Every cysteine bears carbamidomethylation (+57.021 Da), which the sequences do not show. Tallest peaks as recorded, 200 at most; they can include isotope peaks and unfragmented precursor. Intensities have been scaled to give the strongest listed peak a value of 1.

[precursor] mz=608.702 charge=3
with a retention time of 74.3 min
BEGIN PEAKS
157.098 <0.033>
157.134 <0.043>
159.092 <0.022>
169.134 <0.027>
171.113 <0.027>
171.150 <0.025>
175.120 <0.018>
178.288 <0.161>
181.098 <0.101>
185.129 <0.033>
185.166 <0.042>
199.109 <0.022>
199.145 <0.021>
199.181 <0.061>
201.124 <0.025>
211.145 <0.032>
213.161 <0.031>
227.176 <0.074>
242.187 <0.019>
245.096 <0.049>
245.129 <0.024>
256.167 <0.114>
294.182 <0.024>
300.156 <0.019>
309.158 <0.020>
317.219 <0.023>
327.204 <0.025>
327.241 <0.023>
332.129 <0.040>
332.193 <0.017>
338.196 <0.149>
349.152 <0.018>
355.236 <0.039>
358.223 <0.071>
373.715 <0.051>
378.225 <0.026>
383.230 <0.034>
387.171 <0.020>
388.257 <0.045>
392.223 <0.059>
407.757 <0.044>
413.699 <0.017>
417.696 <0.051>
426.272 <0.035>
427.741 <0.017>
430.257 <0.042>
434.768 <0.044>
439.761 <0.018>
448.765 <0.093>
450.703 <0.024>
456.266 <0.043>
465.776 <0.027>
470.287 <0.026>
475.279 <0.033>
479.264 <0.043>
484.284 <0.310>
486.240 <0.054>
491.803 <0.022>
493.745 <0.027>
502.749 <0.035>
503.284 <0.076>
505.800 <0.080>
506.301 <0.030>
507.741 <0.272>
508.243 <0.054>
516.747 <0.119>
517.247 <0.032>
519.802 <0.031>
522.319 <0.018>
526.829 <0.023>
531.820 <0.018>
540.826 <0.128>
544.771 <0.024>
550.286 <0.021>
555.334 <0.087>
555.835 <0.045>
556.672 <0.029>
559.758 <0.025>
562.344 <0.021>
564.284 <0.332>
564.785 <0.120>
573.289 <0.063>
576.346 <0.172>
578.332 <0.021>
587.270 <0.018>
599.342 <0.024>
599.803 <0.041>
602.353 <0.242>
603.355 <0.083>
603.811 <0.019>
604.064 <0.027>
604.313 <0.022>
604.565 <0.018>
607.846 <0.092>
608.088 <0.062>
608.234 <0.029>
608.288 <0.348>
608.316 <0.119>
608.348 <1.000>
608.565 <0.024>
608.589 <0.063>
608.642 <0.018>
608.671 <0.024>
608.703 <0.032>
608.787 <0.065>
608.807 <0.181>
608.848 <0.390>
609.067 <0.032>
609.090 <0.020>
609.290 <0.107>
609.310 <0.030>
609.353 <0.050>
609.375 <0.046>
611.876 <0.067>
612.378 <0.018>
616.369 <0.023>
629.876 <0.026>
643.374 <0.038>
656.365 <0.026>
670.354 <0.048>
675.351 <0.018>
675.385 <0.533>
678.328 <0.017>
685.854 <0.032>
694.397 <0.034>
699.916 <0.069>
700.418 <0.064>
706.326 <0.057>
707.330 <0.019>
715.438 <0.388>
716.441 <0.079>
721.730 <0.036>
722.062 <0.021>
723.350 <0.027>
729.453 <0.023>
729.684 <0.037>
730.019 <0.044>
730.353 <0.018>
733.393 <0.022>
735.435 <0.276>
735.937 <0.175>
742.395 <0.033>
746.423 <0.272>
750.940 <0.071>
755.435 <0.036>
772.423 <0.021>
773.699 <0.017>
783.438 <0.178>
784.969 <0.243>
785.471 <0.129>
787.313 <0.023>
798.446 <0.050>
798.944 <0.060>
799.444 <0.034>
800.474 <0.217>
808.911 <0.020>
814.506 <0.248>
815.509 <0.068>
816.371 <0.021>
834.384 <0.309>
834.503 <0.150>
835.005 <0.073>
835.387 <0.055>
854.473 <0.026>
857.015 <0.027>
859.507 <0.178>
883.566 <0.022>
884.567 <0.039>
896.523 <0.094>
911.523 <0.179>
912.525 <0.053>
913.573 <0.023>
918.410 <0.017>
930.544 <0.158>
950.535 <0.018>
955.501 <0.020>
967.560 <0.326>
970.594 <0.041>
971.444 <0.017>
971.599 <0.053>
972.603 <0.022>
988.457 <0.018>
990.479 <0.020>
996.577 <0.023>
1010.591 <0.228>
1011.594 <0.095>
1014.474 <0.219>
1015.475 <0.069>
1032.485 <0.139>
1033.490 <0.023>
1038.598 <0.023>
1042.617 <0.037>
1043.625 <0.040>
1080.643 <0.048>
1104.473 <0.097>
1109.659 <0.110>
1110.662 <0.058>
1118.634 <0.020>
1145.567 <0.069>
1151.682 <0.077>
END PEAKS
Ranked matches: unknown

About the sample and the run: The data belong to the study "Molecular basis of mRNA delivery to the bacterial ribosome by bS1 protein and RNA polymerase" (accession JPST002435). Origin (species): Escherichia coli. Experimental condition: fraction: peptide SEC fraction 8. Protease for the digest: trypsin. The spectra come from Orbitrap Fusion Lumos, and fragmentation was by HCD.